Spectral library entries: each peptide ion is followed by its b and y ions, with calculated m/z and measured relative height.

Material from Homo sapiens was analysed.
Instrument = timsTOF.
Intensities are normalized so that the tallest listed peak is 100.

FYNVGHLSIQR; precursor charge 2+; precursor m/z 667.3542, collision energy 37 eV
303.18 : 68 = y2
503.29 : 40 = y4
616.38 : 51 = y5
718.33 : 34 = b6
753.44 : 42 = y6
810.46 : 100 = y7
831.41 : 60 = b7
909.53 : 31 = y8
1031.53 : 44 = b9

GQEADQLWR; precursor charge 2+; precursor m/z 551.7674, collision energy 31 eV
315.13 : 49 = b3
361.20 : 65 = y2
474.28 : 78 = y3
602.34 : 80 = y4
717.37 : 64 = y5
788.40 : 47 = y6
917.45 : 100 = y7

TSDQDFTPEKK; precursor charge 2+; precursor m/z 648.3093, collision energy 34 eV
304.11 : 77 = b3
432.17 : 63 = b4
501.30 : 70 = y4
547.20 : 100 = b5
602.35 : 12 = y5
749.42 : 99 = y6
864.45 : 54 = y7
892.37 : 25 = b8
992.50 : 47 = y8
1107.53 : 18 = y9
1194.56 : 87 = y10

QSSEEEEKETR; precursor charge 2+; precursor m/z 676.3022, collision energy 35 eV
405.21 : 66 = y3
533.30 : 60 = y4
561.22 : 59 = b5
662.35 : 96 = y5
791.39 : 51 = y6
920.43 : 41 = y7
1049.47 : 100 = y8
1136.51 : 50 = y9

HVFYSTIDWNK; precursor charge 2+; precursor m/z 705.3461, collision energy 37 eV
237.13 : 91 = b2
261.16 : 58 = y2
384.20 : 59 = b3
447.24 : 39 = y3
547.27 : 42 = b4
562.26 : 47 = y4
634.30 : 81 = b5
675.35 : 26 = y5
735.35 : 100 = b6
776.39 : 97 = y6
848.43 : 48 = b7
863.43 : 33 = y7
963.46 : 38 = b8
1026.49 : 65 = y8
1149.54 : 17 = b9
1173.56 : 48 = y9
1272.63 : 27 = y10

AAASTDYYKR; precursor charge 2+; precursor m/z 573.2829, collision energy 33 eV
303.21 : 60 = y2
466.28 : 79 = y3
629.34 : 53 = y4
744.37 : 87 = y5
845.42 : 32 = y6
932.45 : 100 = y7
1003.48 : 10 = y8
1074.52 : 69 = y9

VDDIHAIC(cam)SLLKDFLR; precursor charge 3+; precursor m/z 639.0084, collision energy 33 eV
330.13 : 100 = b3
435.27 : 62 = y3
550.30 : 72 = y4
580.27 : 51 = b5
651.31 : 54 = b6
678.39 : 73 = y5
736.91 : 88 = y12^2
791.48 : 80 = y6
850.96 : 76 = y14^2
1151.62 : 96 = y9
1237.62 : 53 = b11

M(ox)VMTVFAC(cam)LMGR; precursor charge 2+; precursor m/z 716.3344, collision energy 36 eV
247.11 : 34 = b2
363.18 : 77 = y3
378.15 : 26 = b3
476.26 : 100 = y4
479.20 : 39 = b4
636.30 : 50 = y5
707.33 : 53 = y6
796.37 : 47 = b7
854.40 : 58 = y7
953.47 : 58 = y8
1054.52 : 16 = y9
1185.56 : 30 = y10

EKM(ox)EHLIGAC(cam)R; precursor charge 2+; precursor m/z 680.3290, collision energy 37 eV
406.19 : 97 = y3
534.22 : 54 = b4
576.29 : 67 = y5
671.28 : 68 = b5
689.38 : 100 = y6
784.37 : 50 = b6
826.44 : 38 = y7
955.48 : 21 = y8

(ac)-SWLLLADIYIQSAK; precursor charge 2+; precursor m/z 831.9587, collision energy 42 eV
429.21 : 48 = b3
433.24 : 40 = y4
542.30 : 100 = b4
655.38 : 58 = b5
709.39 : 68 = y6
726.42 : 45 = b6
841.45 : 25 = b7
1008.54 : 71 = y9
1121.62 : 53 = y10